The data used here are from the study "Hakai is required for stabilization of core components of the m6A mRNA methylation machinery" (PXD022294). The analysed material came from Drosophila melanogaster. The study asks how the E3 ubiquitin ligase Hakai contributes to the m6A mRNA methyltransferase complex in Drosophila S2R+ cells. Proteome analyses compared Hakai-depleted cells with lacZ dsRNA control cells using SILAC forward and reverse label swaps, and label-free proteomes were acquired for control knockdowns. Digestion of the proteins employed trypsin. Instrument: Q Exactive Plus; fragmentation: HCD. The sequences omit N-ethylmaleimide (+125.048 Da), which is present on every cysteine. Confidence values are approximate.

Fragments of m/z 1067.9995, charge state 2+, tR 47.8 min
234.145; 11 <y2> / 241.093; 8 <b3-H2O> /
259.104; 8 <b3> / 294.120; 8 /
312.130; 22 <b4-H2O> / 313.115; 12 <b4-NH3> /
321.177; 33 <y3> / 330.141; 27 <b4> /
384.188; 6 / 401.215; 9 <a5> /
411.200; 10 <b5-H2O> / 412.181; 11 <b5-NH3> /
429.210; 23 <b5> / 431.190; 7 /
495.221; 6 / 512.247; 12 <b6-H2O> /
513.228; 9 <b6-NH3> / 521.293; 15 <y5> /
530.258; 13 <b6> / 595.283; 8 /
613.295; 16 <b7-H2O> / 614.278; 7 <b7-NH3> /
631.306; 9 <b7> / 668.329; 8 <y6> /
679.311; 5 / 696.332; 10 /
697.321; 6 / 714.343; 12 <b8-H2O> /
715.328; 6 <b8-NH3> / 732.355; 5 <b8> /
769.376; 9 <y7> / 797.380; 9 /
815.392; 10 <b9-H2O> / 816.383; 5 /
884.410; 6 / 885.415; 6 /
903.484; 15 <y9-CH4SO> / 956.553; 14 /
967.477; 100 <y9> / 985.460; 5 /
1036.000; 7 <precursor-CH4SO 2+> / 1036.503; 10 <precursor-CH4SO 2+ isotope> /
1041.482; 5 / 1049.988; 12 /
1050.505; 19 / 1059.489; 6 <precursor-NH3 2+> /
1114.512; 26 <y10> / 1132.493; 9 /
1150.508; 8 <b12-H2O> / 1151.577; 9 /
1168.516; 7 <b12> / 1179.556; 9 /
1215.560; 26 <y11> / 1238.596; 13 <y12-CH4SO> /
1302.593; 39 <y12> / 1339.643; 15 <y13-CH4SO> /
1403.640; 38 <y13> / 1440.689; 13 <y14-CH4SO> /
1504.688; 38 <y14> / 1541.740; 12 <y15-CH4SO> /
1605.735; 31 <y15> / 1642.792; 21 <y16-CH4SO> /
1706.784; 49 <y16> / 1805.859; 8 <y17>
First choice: GNSAVTTTTSTM(+15.99)PTTM(+15.99)SLSSK
How sure: very strong, 99%
Also possible: none
Formula: C84H147N23O37S2; Calculated monoisotopic mass: 2133.9770 Da; Error: +3.5 ppm; Matched intensity: 83%; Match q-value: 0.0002; Neutral mass: 2133.984 Da